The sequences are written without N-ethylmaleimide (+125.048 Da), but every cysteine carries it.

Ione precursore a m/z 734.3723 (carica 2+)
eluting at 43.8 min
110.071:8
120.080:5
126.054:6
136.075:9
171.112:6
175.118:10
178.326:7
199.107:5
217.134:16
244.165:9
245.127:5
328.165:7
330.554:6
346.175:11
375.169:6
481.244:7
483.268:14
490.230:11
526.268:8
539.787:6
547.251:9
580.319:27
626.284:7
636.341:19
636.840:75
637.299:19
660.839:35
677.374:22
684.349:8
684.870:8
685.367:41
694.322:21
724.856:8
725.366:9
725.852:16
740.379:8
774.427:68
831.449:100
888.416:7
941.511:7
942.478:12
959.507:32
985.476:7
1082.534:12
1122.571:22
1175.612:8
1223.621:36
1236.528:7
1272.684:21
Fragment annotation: imm F 120.080, imm Y 136.075, int PT-CO 171.112, y1 175.118, int PT 199.107, a2 217.134, b2 245.127, b3-H2O 328.165, b3 346.175, y4 483.268, int PTYQ 490.230, int PTYQG 547.251, y5 580.319, b5 637.299, y12 2+ 660.839, y6 677.374, b6 694.322, precursor-H2O 2+ 725.366, precursor-NH3 2+ 725.852, y7 774.427, y8 831.449, b8 888.416, y9-NH3 942.478, y9 959.507, b9 985.476, b10 1082.534, y10 1122.571, y11 1223.621
Hits:
- FPTYQGPPPPPNR (prob. 99%)
Mods: none; Formula: C69H98N18O18; Calculated monoisotopic mass: 1466.7306 Da; Share of listed intensity explained: 66%; Backbone bonds with an ion: 11 of 12; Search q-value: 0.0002; Measured neutral mass: 1466.730 Da; Order not shown by the fragments: P11-N12

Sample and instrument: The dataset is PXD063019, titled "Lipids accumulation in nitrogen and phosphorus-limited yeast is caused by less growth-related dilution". The study covers Yarrowia lipolytica and Rhodotorula toruloides. The sample: strain: IFO0880; material: cells; method: label-free data-dependent acquisition, Orbitrap Fusion Lumos. enzyme=trypsin. Fragmentation | HCD.